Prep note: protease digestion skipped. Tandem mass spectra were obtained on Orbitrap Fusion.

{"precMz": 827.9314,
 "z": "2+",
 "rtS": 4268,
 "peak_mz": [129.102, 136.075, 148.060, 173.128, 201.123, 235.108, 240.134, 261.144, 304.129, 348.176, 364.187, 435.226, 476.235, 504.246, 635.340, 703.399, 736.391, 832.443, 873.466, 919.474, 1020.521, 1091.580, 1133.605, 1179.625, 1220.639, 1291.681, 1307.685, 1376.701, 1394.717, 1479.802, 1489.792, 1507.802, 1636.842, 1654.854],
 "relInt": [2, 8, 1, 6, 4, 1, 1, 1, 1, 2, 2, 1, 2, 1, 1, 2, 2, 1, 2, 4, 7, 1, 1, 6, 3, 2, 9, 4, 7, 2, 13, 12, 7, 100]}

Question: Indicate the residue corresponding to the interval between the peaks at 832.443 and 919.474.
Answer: For a gap of 87.031, the match is serine (S), with residue mass 87.032.

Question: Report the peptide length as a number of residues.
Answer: Number of residues: 15.

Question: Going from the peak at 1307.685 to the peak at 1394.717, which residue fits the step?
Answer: The residue mass of serine (S) is 87.032, which matches the gap of 87.032.

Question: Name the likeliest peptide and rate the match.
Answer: SLYASLTSEKVQSLE, 0.99

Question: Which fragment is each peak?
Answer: imm. Y = 136.075; y1 = 148.060; a2 = 173.128; b2 = 201.123; internal-YA = 235.108; y2 = 261.144; y3 = 348.176; b3 = 364.187; b4 = 435.226; y4 = 476.235; b5-H2O = 504.246; b6 = 635.340; y6 = 703.399; b7 = 736.391; y7 = 832.443; y8 = 919.474; y9 = 1020.521; y10 = 1133.605; b11 = 1179.625; y11 = 1220.639; y12 = 1291.681; b12 = 1307.685; b13-H2O = 1376.701; b13 = 1394.717; a14 = 1479.802; b14-H2O = 1489.792; b14 = 1507.802; prec = 1654.854

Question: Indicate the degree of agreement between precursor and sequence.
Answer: Error +1.3 ppm vs. calculated m/z 827.9303.